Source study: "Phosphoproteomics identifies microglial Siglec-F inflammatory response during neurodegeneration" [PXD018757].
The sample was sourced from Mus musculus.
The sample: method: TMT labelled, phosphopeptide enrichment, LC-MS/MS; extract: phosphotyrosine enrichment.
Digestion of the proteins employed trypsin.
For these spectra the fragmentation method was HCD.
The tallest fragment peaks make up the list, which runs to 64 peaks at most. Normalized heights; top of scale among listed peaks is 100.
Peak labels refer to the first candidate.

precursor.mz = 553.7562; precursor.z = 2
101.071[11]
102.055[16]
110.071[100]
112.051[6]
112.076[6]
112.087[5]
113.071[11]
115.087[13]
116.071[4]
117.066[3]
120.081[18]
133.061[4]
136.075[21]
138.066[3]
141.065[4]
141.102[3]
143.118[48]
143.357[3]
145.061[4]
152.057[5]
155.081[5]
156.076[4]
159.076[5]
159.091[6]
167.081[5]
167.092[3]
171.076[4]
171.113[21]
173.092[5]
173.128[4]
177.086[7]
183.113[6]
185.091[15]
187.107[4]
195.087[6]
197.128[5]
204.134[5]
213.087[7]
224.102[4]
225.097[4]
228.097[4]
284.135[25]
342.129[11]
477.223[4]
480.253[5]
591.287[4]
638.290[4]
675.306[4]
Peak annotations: no assignments
Likeliest peptide: none found
Precursor neutral mass: 1105.498 Da